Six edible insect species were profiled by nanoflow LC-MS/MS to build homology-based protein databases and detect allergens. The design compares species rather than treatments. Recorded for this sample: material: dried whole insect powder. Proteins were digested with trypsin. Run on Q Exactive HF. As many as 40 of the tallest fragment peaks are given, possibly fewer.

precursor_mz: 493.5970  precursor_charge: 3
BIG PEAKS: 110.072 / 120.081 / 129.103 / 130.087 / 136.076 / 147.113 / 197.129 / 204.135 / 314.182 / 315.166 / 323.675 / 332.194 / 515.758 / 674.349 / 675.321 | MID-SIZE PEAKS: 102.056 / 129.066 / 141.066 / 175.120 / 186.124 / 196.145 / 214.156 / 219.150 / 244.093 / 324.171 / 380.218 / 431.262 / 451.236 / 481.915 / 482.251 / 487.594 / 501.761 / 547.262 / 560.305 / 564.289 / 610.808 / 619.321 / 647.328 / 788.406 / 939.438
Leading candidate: QLQH[Carbamidomethyl]QLNEVQGK, likely, 70%
Peak identities: 147.11 [y1], 204.14 [y2], 332.19 [y3], 431.26 [y4], 560.31 [y5], 674.35 [y6], 619.32 [y10²⁺], 564.29 [b4], 129.10 [y1-H2O], 130.09 [y1-NH3], 186.12 [y2-H2O], 314.18 [y3-H2O], 315.17 [y3-NH3], 610.81 [y10-NH3²⁺], 547.26 [b4-NH3], 675.32 [b5-NH3], 788.41 [b6-NH3], 451.24 [b7-H2O²⁺], 515.76 [b8-H2O²⁺], 214.16 [a2], 487.59 [precursor-H2O³⁺], 244.09 [NE internal], 102.06 [immonium E], 110.07 [immonium H]